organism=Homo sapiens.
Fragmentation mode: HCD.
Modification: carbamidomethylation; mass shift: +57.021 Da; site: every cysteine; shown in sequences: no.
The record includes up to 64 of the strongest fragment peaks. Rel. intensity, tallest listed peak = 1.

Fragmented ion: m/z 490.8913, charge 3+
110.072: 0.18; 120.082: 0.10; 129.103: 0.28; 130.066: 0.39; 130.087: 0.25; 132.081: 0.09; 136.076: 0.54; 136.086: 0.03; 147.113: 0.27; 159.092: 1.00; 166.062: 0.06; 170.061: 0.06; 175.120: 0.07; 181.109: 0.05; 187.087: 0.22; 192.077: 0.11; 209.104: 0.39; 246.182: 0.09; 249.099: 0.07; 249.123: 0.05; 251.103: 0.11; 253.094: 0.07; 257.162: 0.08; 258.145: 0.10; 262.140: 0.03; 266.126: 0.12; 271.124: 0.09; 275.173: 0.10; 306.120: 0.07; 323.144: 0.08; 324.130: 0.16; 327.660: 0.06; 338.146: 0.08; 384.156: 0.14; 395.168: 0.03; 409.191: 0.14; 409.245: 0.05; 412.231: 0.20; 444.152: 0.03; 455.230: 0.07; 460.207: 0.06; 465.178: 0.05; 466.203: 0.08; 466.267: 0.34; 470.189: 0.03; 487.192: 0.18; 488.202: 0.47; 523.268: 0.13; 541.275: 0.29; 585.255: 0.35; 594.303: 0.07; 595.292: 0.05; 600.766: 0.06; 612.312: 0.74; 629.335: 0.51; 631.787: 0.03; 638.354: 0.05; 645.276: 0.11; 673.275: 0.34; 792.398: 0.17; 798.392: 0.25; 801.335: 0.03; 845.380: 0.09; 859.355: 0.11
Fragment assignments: Imm-H (110.072); y_1-H2O+ (129.103); y_1-NH3+ (130.087); Imm-Y (136.076); y_1+ (147.113); Imm-W (159.092); a_2+ (181.109); b_2+ (209.104); internal-HD (253.094); y_2-H2O+ (257.162); y_2-NH3+ (258.145); internal-HQ (266.126); y_2+ (275.173); b_3-H2O+ (306.120); b_3+ (324.130); internal-AEH (338.146); internal-EHQ (395.168); y_3+ (412.231); internal-DYW (465.178); internal-AEHQ (466.203); b_4+ (487.192); y_4-H2O+ (523.268); y_4+ (541.275); y_5-H2O+ (594.303); y_5-NH3+ (595.292); y_5+ (612.312); y_9++ (631.787); a_5+ (645.276); b_5+ (673.275); y_6+ (798.392); b_6+ (859.355)
First choice: AHDYWWAEHQK - high
Elemental formula: C69H87N19O18; Error: +3.0 ppm; Order not fixed by the main ion series: A1-H2